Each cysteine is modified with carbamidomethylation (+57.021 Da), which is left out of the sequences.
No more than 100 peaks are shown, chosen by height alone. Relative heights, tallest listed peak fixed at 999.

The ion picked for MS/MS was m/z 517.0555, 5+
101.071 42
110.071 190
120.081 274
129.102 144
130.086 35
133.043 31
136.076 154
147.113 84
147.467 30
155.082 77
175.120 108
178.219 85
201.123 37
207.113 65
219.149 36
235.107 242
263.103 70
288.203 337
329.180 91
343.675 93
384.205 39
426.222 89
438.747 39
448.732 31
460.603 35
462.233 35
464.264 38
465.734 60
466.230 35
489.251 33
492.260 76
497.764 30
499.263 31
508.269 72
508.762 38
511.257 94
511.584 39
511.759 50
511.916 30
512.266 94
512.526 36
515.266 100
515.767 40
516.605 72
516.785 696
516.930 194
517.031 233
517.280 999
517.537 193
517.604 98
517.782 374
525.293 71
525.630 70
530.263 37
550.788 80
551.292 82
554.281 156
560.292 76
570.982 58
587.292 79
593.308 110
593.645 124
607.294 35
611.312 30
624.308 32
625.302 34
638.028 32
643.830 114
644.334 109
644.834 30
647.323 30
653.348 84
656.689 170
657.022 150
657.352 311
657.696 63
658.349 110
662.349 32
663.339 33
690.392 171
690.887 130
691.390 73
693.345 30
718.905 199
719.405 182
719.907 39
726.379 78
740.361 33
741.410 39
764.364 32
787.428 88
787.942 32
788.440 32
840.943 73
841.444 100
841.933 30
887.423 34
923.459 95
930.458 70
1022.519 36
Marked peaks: y1 +R at 175.120; y3 +HN at 426.222; y4 +Q at 554.281; y5 +V at 653.348; y7 +NY at 930.458; y7²⁺ at 465.734; y8²⁺ +V at 515.266; y9²⁺ +A at 550.788; y10²⁺ +M[+15.9949] at 624.308; b2²⁺ +KK at 129.102; b8 at 923.459; b8²⁺ at 462.233; b9 +V at 1022.519; b10²⁺ +P at 560.292; imm. Q at 101.071; imm. H at 110.071; imm. F at 120.081; imm. Y at 136.076; y7²⁺ M+1 at 466.230; y8²⁺ M+1 at 515.767; y9²⁺ M+1 at 551.292
Candidate sequences:
  KKDSETSFVPTNM[+15.9949]AVNYVQHNR (confident, 99%)
Modified residues: oxidation on M13 | Molecular formula: C110H173N33O37S | Calculated mass: 2580.2391 Da | Bond coverage: 12 of 21 | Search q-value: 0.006 | Order not shown by the fragments: D3-F8, T11-N12, N16-Y17, H20-N21

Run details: Precursors were fragmented using HCD; instrument: Orbitrap Fusion ETD. These are synthetic peptides, not a digest.